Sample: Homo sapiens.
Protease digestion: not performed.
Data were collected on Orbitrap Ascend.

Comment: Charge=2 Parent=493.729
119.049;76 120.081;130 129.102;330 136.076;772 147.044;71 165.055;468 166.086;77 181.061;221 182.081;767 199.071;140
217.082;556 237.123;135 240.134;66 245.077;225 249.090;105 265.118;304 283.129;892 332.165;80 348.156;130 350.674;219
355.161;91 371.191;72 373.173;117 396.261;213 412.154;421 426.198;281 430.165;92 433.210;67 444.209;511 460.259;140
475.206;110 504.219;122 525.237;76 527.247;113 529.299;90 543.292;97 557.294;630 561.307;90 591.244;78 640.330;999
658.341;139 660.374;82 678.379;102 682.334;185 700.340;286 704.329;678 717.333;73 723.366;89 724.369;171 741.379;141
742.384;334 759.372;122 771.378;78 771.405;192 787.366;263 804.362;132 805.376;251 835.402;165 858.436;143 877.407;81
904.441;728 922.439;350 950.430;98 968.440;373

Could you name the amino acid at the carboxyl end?
Y, that is, tyrosine.

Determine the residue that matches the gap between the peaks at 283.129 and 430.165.
A residue mass of 147.035, that of methionine (M) with oxidation, matches the observed gap of 147.036.

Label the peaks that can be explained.
y1 +Y (182.081), y2 +T (283.129), y3 +M(+15.99) (430.165), y6 +KAI (742.384), b2 +DE (245.077), b3 +K (373.173), b4 +A (444.209), b5 +I (557.294), b6 +M(+15.99) (704.329), b7 +T (805.376), y2-H2O (265.118), y3-H2O (412.154), y4-H2O (525.237), y6-CH4SO (678.379), y6-H2O (724.369), b3-H2O (355.161), b4-H2O (426.198), b6-CH4SO (640.330), b7-CH4SO (741.379), b7-H2O (787.366), a2 (217.082), a5 (529.299), int. M(+15.99)T (249.090), int. AIM(+15.99) (332.165), int. AIM(+15.99)T (433.210), int. KAIM(+15.99) (460.259), immonium Y (136.076)

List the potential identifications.
DEKAIM(+15.99)TY
Certainty: secure